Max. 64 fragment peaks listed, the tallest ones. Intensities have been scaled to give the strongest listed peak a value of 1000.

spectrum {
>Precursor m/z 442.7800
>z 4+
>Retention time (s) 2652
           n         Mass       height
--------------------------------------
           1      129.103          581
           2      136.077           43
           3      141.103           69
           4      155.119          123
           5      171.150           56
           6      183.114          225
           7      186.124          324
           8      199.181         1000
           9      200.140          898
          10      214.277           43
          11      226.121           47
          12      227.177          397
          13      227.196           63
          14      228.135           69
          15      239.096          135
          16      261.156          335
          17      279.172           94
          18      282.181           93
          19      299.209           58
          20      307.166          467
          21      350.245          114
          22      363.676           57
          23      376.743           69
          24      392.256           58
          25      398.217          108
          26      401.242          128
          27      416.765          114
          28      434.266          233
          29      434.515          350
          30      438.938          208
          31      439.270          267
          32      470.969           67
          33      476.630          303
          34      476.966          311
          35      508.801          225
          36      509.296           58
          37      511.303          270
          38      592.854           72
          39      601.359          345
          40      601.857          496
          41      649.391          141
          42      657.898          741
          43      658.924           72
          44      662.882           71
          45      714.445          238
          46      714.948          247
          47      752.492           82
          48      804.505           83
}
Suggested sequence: NLLLLGKTYLKLHNK 0.99
Mods: none
Theoretical neutral mass: 1767.0771 Da
Mass error: +7.8 ppm
Matched intensity: 75%
From protein: Regulator of microtubule dynamics protein 1 (RMDN1, Q96DB5)
Protein positions: 262-276
Protein's organism: Homo sapiens
Observed mass: 1767.091 Da
Order not shown by the fragments: N1-L2, G6-K7, T8-Y9, L10-K11, N14-K15
Fragment assignments:
ion	m/z
int(LL-CO)	199.181
a2	200.140
y11 2+	657.898
y1-H2O	129.103
y10 2+ 13C	601.857
int(LL)	227.177
y10 2+	601.359
y2	261.156
int(GK)	186.124
y12 3+ 13C	476.966
y12 3+	476.630
y4	511.303
y11 3+ 13C	439.270
y12 2+ 13C	714.948
y12 2+	714.445
b9 2+	508.801
y11 3+	438.938
y11-NH3 2+	649.391
y10 3+	401.242
y3	398.217
b7	752.492
y10-NH3 2+	592.854
b2	228.135
y6 2+	376.743
int(LGK)	299.209
imm(Y)	136.077

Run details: This one is from Homo sapiens. Protein digestion was performed with trypsin. Frag. method: HCD.